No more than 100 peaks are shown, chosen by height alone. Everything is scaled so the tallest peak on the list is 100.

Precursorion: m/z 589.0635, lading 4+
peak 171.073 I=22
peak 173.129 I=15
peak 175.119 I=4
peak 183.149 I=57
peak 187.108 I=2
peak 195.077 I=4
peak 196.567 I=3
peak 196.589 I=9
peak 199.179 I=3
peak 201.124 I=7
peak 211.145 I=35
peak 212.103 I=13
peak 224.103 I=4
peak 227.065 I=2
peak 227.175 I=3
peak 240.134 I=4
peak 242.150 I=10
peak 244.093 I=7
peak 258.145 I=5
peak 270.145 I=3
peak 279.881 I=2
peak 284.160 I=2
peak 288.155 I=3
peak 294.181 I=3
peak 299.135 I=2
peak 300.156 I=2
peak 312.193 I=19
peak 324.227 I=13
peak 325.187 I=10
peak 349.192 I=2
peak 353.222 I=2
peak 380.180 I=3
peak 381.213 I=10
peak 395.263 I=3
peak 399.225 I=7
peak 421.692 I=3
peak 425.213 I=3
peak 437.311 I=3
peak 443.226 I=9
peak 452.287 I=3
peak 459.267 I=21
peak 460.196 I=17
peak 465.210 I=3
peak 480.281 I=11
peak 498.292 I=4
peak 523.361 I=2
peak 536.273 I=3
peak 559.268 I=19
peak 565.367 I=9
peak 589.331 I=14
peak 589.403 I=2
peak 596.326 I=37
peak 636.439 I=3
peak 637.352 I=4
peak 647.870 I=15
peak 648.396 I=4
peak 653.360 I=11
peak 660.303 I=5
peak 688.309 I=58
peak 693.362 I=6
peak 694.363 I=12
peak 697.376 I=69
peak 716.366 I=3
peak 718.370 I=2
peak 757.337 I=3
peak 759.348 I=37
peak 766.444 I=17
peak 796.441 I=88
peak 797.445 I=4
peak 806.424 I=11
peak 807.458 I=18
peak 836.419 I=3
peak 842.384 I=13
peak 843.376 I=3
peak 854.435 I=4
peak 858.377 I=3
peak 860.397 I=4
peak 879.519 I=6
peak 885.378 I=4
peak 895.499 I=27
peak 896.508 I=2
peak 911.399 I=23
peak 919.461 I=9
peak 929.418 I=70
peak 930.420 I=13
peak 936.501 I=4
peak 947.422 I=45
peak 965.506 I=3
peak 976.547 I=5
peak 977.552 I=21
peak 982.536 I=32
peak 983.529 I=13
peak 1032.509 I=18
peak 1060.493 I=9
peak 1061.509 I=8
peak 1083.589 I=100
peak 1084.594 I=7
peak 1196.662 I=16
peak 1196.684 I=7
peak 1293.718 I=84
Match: GRMDVEATSLPLTSVVTHGNLR (0.99)
Mods: none
Molecular formula: C99H169N31O33S
Monoisotopic mass: 2352.2220 Da
Precursor mass error: +1.2 ppm
Intensity explained: 70%
Bond coverage: 16 of 21
Protein: Vacuolar protein sorting-associated protein 29 (SMACR_02505, A0A8S8ZA87)
Protein positions: 63-84
Protein's organism: Sordaria macrospora
Residues whose order the peaks leave open: G1-D4, G19-L21
Identified fragments: 1083.589 = y10 | 796.441 = y7 | 1293.718 = y12 | 929.418 = b9-H2O | 697.376 = y6 | 688.309 = b6 | 183.149 = internal-LP-CO | 947.422 = b9 | 596.326 = y5 | 759.348 = b7 | 211.145 = internal-LP | 982.536 = y9 | 895.499 = y8 | 459.267 = y4 | 312.193 = internal-PLT | 559.268 = b5 | 1032.509 = a10 | 460.196 = b4 | 173.129 = internal-SL-CO | 842.384 = b8-H2O | 930.420 = b9-H2O 13C | 324.227 = internal-LPL | 1060.493 = b10 | 1196.684 = y11 | 201.124 = internal-SL | 399.225 = internal-TSLP | 1084.594 = y10 13C | 860.397 = b8 | 797.445 = y7 13C | 498.292 = internal-PLTSV | 175.119 = y1 | 965.506 = y9-NH3 | 270.145 = internal-TSV-H2O | 465.210 = b9-H2O^2 | 294.181 = internal-PLT-H2O | 843.376 = b8-NH3 | 380.180 = b7^2 | 288.155 = internal-TSV | 421.692 = b8-H2O^2 | 349.192 = y6^2 | 300.156 = internal-VEA | 187.108 = internal-SV | 896.508 = y8 13C

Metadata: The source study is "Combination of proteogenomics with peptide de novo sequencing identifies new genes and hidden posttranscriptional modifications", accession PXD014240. Organism(s): Sordaria macrospora. Recorded for this sample: strain: R19027 (wild type); genotype: wild type; genome: PRJNA391581; material: mycelium; time: 7 days; medium: BMM liquid medium; method: trypsin digestion, pH 8. Proteins were proteolysed with trypsin.